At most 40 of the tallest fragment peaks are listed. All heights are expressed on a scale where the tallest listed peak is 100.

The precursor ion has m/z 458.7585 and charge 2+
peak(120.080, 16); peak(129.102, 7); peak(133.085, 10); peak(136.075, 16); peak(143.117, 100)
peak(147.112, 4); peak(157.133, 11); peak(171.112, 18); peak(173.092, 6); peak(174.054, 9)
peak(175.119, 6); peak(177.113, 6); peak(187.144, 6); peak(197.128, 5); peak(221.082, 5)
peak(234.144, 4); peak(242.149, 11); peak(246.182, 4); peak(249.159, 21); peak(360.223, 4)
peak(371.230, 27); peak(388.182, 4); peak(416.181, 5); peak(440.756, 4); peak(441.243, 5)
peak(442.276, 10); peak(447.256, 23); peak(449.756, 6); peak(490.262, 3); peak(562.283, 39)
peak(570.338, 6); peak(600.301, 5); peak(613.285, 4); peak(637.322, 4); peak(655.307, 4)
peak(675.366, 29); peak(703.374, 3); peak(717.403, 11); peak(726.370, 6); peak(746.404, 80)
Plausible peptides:
1) GIALDSNVK, 99%
PTMs: none; Chemical formula: C39H69N11O14; Monoisotopic mass: 915.5025 Da; Explained intensity: 59%; Order not shown by the fragments: G1-I2
Fragment assignments:
mz,ion
147.11,y1
246.18,y2
360.22,y3
447.26,y4
562.28,y5
675.37,y6
746.40,y7
171.11,b2
242.15,b3
129.10,y1-H2O
143.12,a2
449.76,prec-H2O^2+

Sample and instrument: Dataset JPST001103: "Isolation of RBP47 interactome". organism=Arabidopsis thaliana. The sample: material: leaf; extract: anti-GFP immunoprecipitate, on-bead tryptic digest. The peptides result from digestion with trypsin. These spectra were measured on LTQ Orbitrap.